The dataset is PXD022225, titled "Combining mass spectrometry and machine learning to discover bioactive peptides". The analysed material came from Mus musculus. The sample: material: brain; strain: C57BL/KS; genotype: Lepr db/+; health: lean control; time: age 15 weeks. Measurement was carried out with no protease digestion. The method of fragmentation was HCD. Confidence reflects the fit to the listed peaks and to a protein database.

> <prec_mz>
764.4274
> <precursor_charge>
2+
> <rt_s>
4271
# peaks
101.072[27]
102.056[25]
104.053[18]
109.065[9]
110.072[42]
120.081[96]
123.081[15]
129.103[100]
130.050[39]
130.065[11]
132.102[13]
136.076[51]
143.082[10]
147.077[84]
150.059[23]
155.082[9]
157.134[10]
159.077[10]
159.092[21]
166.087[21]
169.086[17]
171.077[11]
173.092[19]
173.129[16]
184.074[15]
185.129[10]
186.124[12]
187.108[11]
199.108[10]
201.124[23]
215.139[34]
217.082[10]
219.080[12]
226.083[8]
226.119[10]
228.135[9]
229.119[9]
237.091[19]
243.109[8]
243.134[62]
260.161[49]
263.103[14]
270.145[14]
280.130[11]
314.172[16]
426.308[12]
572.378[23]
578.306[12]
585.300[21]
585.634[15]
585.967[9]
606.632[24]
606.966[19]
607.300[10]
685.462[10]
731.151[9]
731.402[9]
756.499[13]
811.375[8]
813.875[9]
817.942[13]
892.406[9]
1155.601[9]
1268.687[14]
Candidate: LEATDNQAIKALLQ, 99%
Mods: none
Formula: C66H114N18O23
Calculated mass: 1526.8304 Da
Error: +6.4 ppm
Explained intensity: 33%
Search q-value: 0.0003
From protein: Myotrophin (Mtpn, P62774)
Position in protein: 105-118
Protein's organism: Mus musculus
Order not shown by the fragments: L1-E2, T4-Q7, K10-A11
Fragment matches: {"147.077": "y(1)", "243.134": "b(2)", "260.161": "y(2)", "130.050": "y(1)-NH3", "215.139": "a(2)", "101.072": "imm. Q", "102.056": "imm. E", "572.378": "y(5)", "314.172": "b(3)", "1268.687": "b(12)", "756.499": "y(7)", "578.306": "b(11)++", "426.308": "int(IKAL)", "685.462": "y(6)", "1155.601": "b(11)"}